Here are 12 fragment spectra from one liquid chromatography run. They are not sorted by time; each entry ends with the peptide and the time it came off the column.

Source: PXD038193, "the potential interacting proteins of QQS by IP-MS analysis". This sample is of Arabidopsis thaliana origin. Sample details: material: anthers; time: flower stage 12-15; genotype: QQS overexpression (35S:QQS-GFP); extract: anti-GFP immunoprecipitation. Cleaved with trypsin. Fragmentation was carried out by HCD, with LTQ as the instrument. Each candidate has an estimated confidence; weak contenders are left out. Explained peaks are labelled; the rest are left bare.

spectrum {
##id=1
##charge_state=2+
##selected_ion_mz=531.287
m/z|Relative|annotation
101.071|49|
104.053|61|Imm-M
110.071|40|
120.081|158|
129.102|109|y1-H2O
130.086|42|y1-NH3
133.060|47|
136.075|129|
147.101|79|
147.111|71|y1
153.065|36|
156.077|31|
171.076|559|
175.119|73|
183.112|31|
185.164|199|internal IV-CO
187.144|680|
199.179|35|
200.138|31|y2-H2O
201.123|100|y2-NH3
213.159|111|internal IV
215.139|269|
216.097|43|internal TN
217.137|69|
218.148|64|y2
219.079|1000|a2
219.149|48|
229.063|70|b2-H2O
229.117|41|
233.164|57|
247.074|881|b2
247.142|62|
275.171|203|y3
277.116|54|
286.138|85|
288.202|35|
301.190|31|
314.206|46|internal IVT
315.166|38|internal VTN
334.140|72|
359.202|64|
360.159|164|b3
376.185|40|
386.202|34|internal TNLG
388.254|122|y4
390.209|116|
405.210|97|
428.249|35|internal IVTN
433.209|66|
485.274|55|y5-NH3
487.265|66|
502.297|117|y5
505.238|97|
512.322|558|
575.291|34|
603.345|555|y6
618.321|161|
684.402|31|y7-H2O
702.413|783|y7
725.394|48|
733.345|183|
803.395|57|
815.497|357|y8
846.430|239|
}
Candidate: DMIVTNLGAK, very high, 99%
tR = 27.7 min

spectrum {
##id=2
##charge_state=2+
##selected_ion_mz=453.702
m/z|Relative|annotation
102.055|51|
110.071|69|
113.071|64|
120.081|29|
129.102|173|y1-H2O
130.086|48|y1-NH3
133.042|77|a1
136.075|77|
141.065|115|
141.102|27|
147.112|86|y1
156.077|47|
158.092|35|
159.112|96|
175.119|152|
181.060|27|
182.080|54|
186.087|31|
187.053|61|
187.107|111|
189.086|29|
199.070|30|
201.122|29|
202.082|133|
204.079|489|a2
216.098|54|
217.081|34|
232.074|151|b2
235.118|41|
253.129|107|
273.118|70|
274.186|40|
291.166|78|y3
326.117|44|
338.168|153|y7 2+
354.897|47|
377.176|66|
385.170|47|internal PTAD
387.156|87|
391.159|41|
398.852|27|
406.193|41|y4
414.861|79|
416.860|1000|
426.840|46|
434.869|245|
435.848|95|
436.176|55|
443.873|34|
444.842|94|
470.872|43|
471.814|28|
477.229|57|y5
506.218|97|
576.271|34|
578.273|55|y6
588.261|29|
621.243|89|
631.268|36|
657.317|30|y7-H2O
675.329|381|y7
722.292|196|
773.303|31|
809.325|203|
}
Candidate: C(+57.02)APTADGSK, very high, 99%
tR = 1.2 min

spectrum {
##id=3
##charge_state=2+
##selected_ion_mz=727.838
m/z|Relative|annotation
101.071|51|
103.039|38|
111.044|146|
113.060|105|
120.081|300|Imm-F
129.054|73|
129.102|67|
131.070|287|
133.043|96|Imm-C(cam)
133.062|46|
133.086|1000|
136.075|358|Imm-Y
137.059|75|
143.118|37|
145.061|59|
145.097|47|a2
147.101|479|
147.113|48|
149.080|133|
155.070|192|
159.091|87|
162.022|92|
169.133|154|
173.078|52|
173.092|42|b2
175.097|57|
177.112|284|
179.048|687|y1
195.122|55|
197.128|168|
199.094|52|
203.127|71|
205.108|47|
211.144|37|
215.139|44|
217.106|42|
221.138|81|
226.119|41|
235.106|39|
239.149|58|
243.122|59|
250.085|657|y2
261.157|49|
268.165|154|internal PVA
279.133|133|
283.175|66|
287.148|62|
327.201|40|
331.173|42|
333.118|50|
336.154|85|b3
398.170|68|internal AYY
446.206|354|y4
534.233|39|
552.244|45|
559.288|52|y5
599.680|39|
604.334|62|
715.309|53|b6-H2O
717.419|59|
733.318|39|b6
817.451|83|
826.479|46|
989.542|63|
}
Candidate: TAYYSFYLPVAC(+57.02), very high, 99%
tR = 52.1 min

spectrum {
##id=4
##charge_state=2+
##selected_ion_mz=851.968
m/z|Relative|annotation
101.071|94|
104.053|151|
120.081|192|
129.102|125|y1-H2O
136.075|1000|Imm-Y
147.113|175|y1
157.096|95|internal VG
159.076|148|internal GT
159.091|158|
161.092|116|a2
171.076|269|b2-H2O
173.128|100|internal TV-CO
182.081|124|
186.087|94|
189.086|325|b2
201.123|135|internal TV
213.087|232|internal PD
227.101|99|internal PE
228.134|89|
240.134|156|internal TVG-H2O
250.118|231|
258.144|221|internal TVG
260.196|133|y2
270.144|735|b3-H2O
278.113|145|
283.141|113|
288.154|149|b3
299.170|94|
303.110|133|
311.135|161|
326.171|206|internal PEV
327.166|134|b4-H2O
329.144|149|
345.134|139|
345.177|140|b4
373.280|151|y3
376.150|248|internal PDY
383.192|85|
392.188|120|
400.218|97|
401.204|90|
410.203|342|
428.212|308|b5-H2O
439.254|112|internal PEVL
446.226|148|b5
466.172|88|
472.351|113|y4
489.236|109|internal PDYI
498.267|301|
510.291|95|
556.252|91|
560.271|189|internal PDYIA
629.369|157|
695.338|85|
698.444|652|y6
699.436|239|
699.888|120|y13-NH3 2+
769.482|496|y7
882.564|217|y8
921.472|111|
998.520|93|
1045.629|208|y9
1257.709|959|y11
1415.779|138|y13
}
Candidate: STVGTPDYIAPEVLLK, very high, 99%
tR = 49.7 min

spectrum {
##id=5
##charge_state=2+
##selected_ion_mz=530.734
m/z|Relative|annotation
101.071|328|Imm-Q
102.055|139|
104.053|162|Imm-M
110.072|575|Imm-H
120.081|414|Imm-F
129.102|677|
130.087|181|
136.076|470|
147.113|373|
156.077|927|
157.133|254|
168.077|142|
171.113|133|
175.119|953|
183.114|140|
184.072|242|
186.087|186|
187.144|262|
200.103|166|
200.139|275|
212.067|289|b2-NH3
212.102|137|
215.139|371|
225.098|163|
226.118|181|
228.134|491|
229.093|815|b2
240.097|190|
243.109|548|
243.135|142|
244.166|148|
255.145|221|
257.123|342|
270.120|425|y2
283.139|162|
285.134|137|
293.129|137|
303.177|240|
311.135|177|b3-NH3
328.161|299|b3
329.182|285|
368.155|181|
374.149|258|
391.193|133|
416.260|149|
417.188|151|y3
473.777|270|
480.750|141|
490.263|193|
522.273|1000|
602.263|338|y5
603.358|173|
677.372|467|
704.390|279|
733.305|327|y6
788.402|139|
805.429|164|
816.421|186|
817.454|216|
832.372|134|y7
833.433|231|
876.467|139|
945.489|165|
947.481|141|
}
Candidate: NNVMGQFHN, very high, 99%
tR = 17.7 min

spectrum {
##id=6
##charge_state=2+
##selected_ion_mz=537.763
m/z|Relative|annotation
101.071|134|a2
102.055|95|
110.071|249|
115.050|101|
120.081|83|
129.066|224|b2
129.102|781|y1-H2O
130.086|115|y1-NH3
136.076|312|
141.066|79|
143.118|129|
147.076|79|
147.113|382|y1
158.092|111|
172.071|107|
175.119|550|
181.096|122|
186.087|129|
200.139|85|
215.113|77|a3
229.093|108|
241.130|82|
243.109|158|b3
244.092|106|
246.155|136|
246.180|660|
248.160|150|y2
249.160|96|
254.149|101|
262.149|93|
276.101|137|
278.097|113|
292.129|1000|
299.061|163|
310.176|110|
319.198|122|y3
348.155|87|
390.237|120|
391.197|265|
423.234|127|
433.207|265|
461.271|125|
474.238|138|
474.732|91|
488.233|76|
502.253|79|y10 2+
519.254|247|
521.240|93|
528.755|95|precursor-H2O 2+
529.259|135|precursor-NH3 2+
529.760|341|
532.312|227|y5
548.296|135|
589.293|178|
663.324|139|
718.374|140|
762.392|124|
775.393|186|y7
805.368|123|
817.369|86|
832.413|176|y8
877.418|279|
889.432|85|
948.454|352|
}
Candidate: AGNGDQRGATK, high, 90%
tR = 6.2 min

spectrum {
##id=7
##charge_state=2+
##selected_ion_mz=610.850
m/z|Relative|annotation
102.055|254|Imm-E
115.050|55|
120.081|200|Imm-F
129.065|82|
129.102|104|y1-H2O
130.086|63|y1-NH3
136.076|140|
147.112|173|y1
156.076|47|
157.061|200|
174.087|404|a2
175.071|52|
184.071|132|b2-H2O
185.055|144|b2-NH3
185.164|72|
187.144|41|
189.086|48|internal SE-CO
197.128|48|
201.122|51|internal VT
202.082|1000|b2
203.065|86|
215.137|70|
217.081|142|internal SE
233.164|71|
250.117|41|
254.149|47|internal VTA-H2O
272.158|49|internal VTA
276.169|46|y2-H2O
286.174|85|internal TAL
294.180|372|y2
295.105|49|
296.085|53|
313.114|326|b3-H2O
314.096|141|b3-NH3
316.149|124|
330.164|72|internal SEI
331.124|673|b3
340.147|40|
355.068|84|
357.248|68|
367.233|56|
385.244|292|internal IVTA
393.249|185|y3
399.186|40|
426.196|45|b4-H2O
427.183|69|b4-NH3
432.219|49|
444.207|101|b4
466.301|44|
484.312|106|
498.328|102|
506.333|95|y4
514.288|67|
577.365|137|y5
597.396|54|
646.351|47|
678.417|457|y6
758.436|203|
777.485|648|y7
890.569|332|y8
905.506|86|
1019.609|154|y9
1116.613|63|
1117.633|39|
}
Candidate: NSEIVTALVFK, very high, 99%
tR = 47.1 min

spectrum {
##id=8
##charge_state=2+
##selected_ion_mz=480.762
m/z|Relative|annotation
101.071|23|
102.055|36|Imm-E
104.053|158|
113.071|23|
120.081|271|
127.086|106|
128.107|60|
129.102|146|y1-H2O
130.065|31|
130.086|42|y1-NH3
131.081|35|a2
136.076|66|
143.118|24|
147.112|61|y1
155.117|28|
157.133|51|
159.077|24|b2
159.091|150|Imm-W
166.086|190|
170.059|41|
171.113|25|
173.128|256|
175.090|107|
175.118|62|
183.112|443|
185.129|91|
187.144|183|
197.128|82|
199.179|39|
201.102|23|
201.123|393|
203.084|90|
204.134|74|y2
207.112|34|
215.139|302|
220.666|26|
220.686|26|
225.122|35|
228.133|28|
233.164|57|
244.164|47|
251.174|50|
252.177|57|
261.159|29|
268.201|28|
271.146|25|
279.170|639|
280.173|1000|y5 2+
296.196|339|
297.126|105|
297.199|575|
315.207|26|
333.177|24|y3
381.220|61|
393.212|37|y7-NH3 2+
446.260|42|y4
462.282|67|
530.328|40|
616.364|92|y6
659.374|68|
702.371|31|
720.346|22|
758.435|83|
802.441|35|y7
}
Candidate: GTWGLLEGK, very high, 99%
tR = 34.6 min

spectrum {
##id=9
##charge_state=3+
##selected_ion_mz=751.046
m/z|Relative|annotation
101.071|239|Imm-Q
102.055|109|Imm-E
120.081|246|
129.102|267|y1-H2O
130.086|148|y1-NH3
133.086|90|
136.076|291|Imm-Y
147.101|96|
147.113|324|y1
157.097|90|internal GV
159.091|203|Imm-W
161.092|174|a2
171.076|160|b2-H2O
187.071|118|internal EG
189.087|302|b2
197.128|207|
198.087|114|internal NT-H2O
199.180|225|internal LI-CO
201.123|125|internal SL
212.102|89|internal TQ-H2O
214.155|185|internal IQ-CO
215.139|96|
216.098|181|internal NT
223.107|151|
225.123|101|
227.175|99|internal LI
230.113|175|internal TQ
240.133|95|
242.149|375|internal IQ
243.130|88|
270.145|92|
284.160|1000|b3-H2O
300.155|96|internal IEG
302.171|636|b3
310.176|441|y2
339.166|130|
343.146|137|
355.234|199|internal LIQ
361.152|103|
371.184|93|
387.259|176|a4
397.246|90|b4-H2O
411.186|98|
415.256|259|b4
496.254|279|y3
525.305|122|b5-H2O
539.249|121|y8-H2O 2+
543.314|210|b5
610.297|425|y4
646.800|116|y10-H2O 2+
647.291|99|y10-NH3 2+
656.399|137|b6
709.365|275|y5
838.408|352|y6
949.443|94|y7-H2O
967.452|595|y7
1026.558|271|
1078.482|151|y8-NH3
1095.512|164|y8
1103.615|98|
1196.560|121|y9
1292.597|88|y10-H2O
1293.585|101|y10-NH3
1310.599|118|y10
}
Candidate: TSLIQIEGVNTQEEVNWYK, very high, 99%
tR = 49.8 min

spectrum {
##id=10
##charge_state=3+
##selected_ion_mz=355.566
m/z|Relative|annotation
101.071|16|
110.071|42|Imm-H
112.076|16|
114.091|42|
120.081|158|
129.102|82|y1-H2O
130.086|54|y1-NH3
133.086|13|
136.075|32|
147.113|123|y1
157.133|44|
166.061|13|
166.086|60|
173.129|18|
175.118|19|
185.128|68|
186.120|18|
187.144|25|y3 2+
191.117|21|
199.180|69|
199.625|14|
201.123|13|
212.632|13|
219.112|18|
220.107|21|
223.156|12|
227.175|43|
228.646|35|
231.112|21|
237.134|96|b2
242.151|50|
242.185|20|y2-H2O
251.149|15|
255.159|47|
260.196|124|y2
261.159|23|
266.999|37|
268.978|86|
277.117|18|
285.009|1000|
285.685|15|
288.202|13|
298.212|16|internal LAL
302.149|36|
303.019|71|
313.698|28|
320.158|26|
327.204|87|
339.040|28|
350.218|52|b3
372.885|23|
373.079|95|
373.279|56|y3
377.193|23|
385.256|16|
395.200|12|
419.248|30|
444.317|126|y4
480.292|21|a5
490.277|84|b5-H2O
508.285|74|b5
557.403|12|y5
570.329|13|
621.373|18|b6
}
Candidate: VHISALALLK, high, 85% / LHKEIAIIK, very low, 15%
Different peptides fit this precursor.
tR = 43.3 min

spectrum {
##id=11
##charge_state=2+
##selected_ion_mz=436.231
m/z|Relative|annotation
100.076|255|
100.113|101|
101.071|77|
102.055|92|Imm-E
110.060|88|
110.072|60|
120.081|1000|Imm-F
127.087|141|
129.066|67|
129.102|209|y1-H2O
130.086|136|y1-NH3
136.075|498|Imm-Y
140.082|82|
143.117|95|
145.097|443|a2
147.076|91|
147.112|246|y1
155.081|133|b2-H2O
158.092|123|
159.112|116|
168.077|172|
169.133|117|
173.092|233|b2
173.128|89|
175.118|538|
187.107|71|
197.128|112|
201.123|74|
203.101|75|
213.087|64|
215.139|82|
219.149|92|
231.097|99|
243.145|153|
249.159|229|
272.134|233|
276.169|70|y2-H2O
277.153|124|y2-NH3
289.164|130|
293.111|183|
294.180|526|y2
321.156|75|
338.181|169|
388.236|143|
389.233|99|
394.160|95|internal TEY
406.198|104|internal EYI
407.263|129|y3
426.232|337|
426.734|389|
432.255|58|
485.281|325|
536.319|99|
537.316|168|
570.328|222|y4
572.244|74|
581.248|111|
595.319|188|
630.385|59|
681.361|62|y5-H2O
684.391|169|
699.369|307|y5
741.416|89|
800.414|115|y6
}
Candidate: ATEYIFK, very high, 99%
tR = 22.3 min

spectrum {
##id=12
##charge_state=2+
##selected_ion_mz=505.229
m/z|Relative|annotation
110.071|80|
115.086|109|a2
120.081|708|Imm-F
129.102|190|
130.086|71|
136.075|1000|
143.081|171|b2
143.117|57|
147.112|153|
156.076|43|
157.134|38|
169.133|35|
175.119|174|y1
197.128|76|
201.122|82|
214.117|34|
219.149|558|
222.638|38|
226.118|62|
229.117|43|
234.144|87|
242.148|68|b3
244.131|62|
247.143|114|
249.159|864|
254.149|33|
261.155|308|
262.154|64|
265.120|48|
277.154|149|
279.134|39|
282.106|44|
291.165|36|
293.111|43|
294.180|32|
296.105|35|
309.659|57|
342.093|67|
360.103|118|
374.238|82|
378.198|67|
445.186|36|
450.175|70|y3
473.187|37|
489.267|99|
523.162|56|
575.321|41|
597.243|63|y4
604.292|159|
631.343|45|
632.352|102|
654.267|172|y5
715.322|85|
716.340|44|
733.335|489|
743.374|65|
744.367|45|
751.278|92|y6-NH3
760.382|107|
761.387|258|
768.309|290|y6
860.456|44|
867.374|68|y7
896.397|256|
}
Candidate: AAVNGFC(+57.02)DR, very high, 99%
tR = 13.1 min